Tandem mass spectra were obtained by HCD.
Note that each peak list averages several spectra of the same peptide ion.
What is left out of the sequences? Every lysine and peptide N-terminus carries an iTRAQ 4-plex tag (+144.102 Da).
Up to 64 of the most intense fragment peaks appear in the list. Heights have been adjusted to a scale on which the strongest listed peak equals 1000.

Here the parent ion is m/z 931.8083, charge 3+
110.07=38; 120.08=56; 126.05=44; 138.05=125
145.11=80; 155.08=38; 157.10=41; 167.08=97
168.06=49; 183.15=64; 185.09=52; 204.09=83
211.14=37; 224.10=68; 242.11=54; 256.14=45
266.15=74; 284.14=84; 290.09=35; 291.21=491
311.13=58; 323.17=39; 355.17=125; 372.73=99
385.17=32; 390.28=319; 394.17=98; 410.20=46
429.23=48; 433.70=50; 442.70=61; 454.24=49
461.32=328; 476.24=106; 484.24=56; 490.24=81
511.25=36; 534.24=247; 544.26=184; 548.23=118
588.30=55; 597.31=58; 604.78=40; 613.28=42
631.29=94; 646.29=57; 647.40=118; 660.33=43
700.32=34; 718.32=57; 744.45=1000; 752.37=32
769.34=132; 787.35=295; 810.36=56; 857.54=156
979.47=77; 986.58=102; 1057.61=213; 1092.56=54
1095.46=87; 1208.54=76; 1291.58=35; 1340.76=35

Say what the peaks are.
| m/z | ion |
|---|---|
| 744.45 | y5+ |
| 291.21 | y1+ |
| 461.32 | y3+ |
| 390.28 | y2+ |
| 787.35 | b6-H3PO4+ |
| 1057.61 | y8+ |
| 544.26 | b3+ |
| 857.54 | y6+ |
| 355.17 | int. PWA |
| 647.40 | y4+ |
| 548.23 | b8++ |
| 986.58 | y7+ |
| 372.73 | y5++ |
| 394.17 | b6-H3PO4++ |
| 167.08 | int. PS-H2O |
| 631.29 | b4+ |
| 1095.46 | b8+ |
| 284.14 | int. PW |
| 145.11 | cleaved tag |
| 1208.54 | b9+ |
| 224.10 | int. SGP-H2O |
| 183.15 | int. PL-CO |
| 442.70 | b7-H3PO4++ |
| 597.31 | int. PSVAEL |
| 718.32 | b5+ |
| 646.29 | b10-H2O++ |
| 484.24 | int. PSVAE |
| 810.36 | b14-H2O++ |
| 120.08 | immonium F |
| 242.11 | int. SGP |
| 185.09 | int. PS |
| 454.24 | int. PWAV |
| 429.23 | b2+ |
| 256.14 | int. PW-CO |
| 613.28 | b4-H2O+ |
| 157.10 | int. PS-CO |
| 604.78 | b9++ |
| 110.07 | immonium H |
| 155.08 | int. GP |
| 211.14 | int. PL |
| 1340.76 | y11+ |
| 1291.58 | b10-H2O+ |
| 700.32 | b5-H2O+ |

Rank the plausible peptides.
FHDSSS[+79.9663]PLLTSGPSVAELPWAVK
Reliability: probable, 95%